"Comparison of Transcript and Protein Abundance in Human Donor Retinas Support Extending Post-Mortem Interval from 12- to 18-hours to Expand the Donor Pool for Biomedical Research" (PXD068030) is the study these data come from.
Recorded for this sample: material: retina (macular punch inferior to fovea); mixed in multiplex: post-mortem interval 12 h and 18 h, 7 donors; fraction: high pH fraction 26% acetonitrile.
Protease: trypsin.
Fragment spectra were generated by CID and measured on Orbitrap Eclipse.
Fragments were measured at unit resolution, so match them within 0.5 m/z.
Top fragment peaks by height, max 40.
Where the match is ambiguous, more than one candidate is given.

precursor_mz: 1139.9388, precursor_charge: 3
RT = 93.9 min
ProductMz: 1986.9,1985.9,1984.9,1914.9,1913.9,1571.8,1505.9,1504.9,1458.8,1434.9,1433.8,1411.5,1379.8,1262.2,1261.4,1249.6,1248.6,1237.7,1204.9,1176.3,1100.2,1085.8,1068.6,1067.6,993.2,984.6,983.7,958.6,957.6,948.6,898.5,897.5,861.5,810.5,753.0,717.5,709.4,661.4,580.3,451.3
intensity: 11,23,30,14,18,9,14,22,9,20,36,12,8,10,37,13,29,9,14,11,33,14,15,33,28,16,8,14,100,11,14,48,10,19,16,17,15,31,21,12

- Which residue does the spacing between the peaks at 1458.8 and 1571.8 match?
  Delta = 113.0; match: leucine or isoleucine (L/I) (residue mass 113.1).

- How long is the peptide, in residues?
  It has 26 residues.

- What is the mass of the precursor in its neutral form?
  With 1.00728 as the proton mass, (m/z − 1.00728) × 3 = 3416.795 Da.

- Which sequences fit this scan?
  {"[+304.2071]-NLEPC[+57.0215]DNTPIIDNIAPVVAGISTEEK[+304.2071]": "confident"}

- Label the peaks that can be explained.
  451.3 (y1) | 580.3 (y2) | 661.4 (b3) | 709.4 (y3) | 717.5 (y11^2+) | 753.0 (y12^2+) | 810.5 (y4) | 897.5 (y5) | 898.5 (y5 M+1) | 948.6 (b14-H2O^2+) | 957.6 (b14^2+) | 993.2 (b15^2+) | 1067.6 (y7) | 1068.6 (y7 M+1) | 1085.8 (y18^2+) | 1176.3 (b19^2+) | 1204.9 (b20^2+) | 1237.7 (y9) | 1248.6 (b8) | 1249.6 (b8 M+1) | 1261.4 (b21^2+) | 1433.8 (y11) | 1434.9 (y11 M+1) | 1458.8 (b10) | 1504.9 (y12) | 1505.9 (y12 M+1) | 1571.8 (b11) | 1913.9 (b14) | 1914.9 (b14 M+1) | 1984.9 (b15) | 1985.9 (b15 M+1)

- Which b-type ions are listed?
  b3, b8, b10, b11, b14, b15, b19, b20 and b21.

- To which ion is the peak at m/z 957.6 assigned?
  The signal at m/z 957.6 corresponds to b14^2+, namely the first 14 residues (NLEPCDNTPIIDNI), charge 2+.

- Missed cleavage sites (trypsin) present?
  Missed sites: 0.

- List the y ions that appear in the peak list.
  y1, y2, y3, y4, y5, y7, y9, y11, y12 and y18.